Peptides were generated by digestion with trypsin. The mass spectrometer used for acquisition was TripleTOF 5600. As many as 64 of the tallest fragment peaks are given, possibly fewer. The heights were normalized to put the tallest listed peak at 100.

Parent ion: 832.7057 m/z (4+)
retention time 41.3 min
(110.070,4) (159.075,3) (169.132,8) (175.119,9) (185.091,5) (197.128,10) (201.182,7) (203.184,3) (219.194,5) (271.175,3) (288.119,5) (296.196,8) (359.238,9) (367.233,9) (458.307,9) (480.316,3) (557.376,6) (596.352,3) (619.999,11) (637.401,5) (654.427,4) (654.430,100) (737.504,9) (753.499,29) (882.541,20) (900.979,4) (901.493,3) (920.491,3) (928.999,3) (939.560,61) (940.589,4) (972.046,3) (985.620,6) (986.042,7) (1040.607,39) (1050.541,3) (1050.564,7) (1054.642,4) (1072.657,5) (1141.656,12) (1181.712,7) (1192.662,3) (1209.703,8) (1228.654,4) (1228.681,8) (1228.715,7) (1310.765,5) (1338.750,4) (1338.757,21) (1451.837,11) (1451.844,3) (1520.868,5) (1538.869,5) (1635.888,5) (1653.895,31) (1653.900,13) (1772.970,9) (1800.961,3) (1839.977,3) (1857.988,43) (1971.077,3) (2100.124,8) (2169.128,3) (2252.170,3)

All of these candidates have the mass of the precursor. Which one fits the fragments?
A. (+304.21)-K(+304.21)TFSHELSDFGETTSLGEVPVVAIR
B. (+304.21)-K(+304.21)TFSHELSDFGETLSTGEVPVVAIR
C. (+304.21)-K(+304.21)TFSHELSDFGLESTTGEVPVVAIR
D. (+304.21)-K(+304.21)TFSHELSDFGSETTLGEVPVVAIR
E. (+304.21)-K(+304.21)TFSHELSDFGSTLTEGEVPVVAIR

C

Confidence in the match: confident
Fragment ions:
m/z 110.070: imm(H)
m/z 159.075: int(TG)
m/z 169.132: int(VP-28)
m/z 175.119: y(1)
m/z 197.128: int(VP)
m/z 271.175: y(2)-17
m/z 288.119: int(TGE)
m/z 296.196: int(VPV)
m/z 359.238: y(3)
m/z 367.233: int(PVVA)
m/z 458.307: y(4)
m/z 480.316: int(PVVAI)
m/z 557.376: y(5)
m/z 596.352: b(5)-18^2+
m/z 619.999: b(11)^3+
m/z 637.401: y(6)-17
m/z 654.430: y(6)
m/z 737.504: b(1)
m/z 753.499: y(7)
m/z 882.541: y(8)
m/z 900.979: b(10)^2+
m/z 920.491: b(11)-18^2+
m/z 939.560: y(9)
m/z 985.620: b(3)
m/z 986.042: b(12)^2+
m/z 1040.607: y(10)
m/z 1050.564: b(13)^2+
m/z 1054.642: b(4)-18
m/z 1072.657: b(4)
m/z 1141.656: y(11)
m/z 1209.703: b(5)
m/z 1228.681: y(12)
m/z 1310.765: a(6)
m/z 1338.757: b(6)
m/z 1451.844: b(7)
m/z 1520.868: b(8)-18
m/z 1538.869: b(8)
m/z 1635.888: b(9)-18
m/z 1653.900: b(9)
m/z 1772.970: a(10)
m/z 1800.961: b(10)
m/z 1839.977: b(11)-18
m/z 1857.988: b(11)
m/z 1971.077: b(12)
m/z 2100.124: b(13)
m/z 2169.128: b(14)-18